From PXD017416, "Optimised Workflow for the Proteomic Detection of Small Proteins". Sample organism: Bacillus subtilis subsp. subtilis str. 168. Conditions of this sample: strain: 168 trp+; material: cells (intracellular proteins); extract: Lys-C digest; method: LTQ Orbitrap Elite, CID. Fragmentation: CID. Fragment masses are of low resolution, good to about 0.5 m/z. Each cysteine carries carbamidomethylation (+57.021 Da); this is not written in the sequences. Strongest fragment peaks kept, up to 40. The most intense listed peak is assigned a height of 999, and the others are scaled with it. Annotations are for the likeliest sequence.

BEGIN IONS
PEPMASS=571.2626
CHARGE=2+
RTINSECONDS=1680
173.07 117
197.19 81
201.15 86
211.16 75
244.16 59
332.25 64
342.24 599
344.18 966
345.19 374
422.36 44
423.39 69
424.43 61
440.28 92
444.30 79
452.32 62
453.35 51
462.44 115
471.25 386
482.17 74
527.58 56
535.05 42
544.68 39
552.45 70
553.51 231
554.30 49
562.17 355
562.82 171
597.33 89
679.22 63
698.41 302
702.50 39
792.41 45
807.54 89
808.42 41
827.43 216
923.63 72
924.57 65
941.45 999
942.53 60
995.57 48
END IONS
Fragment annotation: {"y4": 482.17, "y5": 597.33, "y6": 698.41, "y7": 827.43, "y8": 941.45, "y8²⁺": 471.25, "b2": 201.15, "b4": 444.30, "b9": 995.57, "y8-H2O²⁺": 462.44, "a2": 173.07, "precursor-H2O²⁺": 562.17, "y8 13C": 942.53}
Top candidate: SLNETDGFMK (very high)
Precursor mass error: -1.3 ppm
Backbone bonds with an ion: 6 of 9
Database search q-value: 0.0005
From protein: Dihydrolipoyl dehydrogenase (pdhD, P21880)
Residues: 391-400